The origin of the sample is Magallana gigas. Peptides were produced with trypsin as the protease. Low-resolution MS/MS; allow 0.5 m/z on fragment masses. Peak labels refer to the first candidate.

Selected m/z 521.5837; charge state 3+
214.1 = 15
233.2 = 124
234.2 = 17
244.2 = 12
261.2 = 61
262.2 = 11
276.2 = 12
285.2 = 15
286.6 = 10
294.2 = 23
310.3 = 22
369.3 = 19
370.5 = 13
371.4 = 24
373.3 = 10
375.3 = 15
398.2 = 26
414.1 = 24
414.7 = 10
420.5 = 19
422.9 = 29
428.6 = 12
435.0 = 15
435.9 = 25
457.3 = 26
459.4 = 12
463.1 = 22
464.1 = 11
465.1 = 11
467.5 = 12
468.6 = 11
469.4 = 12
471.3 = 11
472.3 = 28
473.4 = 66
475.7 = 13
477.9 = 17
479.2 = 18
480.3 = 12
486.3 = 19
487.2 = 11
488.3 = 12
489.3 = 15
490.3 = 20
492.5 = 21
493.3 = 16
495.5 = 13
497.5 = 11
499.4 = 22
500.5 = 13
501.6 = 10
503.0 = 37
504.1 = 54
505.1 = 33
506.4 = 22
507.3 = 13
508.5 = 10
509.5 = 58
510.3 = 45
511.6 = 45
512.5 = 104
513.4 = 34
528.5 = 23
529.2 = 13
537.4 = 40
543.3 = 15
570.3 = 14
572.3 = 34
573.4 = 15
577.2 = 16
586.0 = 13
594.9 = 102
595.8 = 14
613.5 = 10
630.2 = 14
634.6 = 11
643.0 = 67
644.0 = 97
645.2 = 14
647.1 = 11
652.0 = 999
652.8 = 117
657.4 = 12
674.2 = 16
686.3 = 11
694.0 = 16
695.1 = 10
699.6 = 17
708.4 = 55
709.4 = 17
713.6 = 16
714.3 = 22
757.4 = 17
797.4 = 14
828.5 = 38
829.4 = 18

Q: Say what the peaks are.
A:
233.2  a2
261.2  b2
422.9  y7^2+
457.3  y3-H2O
537.4  y9^2+
572.3  y4
573.4  y4 iso1
594.9  y10^2+
652.0  y11^2+
708.4  y12^2+

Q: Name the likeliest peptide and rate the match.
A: FINDQTSANPHYR
Match probability: 99%

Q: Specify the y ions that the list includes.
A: y4, y7, y9, y10, y11 and y12.

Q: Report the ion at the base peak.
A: m/z 652.0 represents y11^2+, namely the last 11 residues (NDQTSANPHYR), charge 2+.